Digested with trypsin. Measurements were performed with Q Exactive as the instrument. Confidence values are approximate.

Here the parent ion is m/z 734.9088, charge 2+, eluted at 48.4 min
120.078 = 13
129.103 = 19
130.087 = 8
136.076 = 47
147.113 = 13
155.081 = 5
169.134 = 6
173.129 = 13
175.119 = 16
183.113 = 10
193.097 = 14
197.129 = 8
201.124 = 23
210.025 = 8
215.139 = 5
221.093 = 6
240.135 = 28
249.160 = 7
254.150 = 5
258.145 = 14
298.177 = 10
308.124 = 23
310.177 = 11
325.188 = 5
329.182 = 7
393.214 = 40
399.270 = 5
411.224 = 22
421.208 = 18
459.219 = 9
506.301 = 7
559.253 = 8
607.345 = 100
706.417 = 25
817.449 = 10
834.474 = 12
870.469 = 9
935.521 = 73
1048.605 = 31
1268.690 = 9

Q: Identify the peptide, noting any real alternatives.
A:
* LSGYITQVPVTYK, near certain

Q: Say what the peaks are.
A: 129.10: y1-H2O; 130.09: y1-NH3; 136.08: imm(Y); 147.11: y1; 169.13: int(VP-CO); 173.13: a2; 183.11: b2-H2O; 193.10: int(GY-CO); 197.13: int(VP); 201.12: b2; 215.14: int(IT); 221.09: int(GY); 240.14: b3-H2O; 258.15: b3; 298.18: int(PVT); 308.12: int(SGY); 310.18: y2; 325.19: int(QVP); 329.18: int(TQV); 393.21: y3-H2O; 411.22: y3; 421.21: b4; 607.35: y5; 706.42: y6; 817.45: y7-NH3; 834.47: y7; 935.52: y8; 1048.61: y9; 1268.69: y11

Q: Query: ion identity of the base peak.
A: The peak at m/z 607.345 is the ion y5, which here means the last 5 residues (PVTYK), charge 1+.

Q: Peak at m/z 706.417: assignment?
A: For m/z 706.417, the assignment is y6: the last 6 residues (VPVTYK), charge 1+.